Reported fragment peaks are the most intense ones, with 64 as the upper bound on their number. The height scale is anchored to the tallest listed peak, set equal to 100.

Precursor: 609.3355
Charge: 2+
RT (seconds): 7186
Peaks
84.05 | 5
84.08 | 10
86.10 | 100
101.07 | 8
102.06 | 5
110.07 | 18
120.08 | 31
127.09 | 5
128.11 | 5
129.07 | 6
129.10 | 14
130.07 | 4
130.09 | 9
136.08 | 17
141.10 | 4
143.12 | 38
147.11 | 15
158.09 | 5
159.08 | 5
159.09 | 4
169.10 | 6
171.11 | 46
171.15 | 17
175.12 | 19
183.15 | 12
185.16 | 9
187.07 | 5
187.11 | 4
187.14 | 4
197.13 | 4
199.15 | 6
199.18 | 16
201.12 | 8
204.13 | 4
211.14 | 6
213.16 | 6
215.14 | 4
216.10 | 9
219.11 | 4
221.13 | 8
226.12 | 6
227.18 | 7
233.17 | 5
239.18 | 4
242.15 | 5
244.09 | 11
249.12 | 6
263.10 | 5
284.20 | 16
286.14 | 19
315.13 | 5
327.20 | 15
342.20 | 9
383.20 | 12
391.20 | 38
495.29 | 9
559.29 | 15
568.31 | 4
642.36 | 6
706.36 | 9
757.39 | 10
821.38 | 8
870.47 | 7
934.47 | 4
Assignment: AVLLDFPAPM(+15.99)K
Confidence in the match: 0.99
Modified residues: oxidation on M10 | Chemical formula: C57H92N12O15S | Theoretical neutral mass: 1216.6526 Da | Precursor error: +3.2 ppm | Explained intensity: 62% | Bonds covered: 7 of 10 | Protein match: 5-cytosine rRNA methyltransferase nsun-4 (nsun-4, Q95XR2) | Observed mass: 1216.656 Da | Order taken from the database: A1-V2, P7-A8, P9-M10
Assignments:
K-NH3 immonium 84.08
L/I immonium 86.10
F immonium 120.08
y1-H2O+ 129.10
y1-NH3+ 130.09
PA-CO internal 141.10
a2+ 143.12
y1+ 147.11
PA internal 169.10
b2+ 171.11
VL-CO internal 185.16
LL-CO internal 199.18
VL internal 213.16
LL internal 227.18
DF internal 263.10
b3+ 284.20
y3-CH4SO+ 327.20
LLD internal 342.20
y3+ 391.20
y5-CH4SO+ 495.29
y5+ 559.29
y6-CH4SO+ 642.36
y6+ 706.36
y7-CH4SO+ 757.39
y7+ 821.38
y8-CH4SO+ 870.47
y8+ 934.47

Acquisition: Species in the dataset: Caenorhabditis elegans and Homo sapiens. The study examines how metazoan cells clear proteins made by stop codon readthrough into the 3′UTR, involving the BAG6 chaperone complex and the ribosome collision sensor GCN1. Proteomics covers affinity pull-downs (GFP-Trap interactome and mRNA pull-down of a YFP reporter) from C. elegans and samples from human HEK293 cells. Protease: trypsin. Tandem mass spectra were obtained on Q Exactive HF by means of HCD fragmentation.